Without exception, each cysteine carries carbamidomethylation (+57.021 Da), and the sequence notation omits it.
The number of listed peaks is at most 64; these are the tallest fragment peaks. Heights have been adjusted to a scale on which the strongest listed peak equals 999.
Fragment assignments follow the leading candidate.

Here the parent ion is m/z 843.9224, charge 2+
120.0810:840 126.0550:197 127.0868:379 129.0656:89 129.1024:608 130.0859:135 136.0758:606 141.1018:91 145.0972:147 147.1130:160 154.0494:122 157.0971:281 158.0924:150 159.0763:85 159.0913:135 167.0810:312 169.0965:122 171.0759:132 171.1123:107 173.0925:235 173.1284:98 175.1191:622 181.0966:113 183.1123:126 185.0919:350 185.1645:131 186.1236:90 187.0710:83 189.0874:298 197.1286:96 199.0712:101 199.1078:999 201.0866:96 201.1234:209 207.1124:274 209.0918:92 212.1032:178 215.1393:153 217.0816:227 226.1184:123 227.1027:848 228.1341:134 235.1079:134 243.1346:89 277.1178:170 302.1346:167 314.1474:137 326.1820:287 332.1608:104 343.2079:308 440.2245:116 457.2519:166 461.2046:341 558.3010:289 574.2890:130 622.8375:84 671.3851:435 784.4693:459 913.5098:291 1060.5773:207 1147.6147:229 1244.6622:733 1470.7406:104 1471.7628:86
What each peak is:
175.1191	y1
343.2079	y3
457.2519	y4
558.3010	y5
671.3851	y6
784.4693	y7
913.5098	y8
1060.5773	y9
1147.6147	y10
1244.6622	y11
622.8375	y11^2
217.0816	b2
158.0924	y1-NH3
326.1820	y3-NH3
440.2245	y4-NH3
199.0712	b2-H2O
189.0874	a2
314.1474	int. PSF-H2O
332.1608	int. PSF
461.2046	int. EPSF
574.2890	int. PSFEI
120.0810	imm(F)
Proposed peptide: SEPEPSFEILTNPAR
ID confidence: high
Molecular formula: C74H115N19O26
Share of listed intensity explained: 42%
Cleavages seen: 11 of 14
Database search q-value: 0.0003
Measured neutral mass: 1685.830 Da

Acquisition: Digest: trypsin. The fragmentation method was HCD.